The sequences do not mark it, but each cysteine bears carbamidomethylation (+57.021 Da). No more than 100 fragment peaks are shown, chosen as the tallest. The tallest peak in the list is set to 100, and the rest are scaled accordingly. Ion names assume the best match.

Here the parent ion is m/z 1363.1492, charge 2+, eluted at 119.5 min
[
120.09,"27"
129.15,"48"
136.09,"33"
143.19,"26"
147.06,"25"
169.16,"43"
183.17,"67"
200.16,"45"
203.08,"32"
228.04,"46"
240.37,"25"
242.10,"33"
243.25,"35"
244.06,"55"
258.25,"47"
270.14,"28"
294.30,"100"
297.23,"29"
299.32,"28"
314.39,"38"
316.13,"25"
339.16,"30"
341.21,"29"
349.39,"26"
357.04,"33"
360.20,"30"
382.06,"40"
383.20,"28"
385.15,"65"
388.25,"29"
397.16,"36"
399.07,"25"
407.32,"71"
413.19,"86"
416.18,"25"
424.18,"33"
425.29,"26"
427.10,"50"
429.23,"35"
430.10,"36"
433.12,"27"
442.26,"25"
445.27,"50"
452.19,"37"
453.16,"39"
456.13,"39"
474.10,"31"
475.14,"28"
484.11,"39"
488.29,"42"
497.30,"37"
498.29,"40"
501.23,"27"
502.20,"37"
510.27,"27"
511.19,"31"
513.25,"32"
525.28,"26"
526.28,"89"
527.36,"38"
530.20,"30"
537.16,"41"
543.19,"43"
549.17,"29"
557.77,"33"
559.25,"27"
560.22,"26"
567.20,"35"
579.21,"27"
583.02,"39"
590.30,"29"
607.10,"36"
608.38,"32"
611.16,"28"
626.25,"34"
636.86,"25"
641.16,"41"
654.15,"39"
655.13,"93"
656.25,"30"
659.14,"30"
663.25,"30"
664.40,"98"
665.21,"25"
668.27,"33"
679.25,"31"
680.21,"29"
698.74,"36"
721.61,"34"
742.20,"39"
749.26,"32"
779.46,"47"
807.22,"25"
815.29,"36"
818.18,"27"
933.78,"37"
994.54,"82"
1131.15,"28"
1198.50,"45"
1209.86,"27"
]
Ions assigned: 147.06 (y1); 294.30 (y2); 407.32 (y3); 664.40 (y6); 779.46 (y7); 994.54 (y10); 1198.50 (y12); 228.04 (b2); 430.10 (b4); 543.19 (b5); 129.15 (y1-H2O); 590.30 (y5-NH3); 297.23 (b3-H2O); 413.19 (b4-NH3); 525.28 (b5-H2O); 526.28 (b5-NH3); 818.18 (b7-NH3); 200.16 (a2); 120.09 (imm F); 136.09 (imm Y); 527.36 (b5-NH3 13C); 665.21 (y6 13C)
Putative peptide: QVSDLEYALCNSFGFGGTN[+0.9840]GSLIFK
Estimated confidence: 0.85
Chemical formula: C122H181N29O40S | Calculated monoisotopic mass: 2724.2741 Da | Precursor mass error: +3.6 ppm | Backbone bonds with an ion: 10 of 24 | Residues whose order the peaks leave open: Q1-V2, S3-D4, E6-F13, G14-F15, G16-T18, G20-L22

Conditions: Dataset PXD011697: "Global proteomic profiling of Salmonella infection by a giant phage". The sample was sourced from Salmonella phage SPN3US. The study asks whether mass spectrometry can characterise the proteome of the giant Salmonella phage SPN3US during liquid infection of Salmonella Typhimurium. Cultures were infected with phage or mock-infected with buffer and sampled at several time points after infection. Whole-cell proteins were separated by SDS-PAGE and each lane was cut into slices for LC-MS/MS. Recorded for this sample: material: cells; medium: M9CA medium with glucose. Peptides were produced with trypsin as the protease. Instrument of acquisition: Orbitrap Fusion Lumos. Low-resolution MS/MS; allow 0.5 m/z on fragment masses.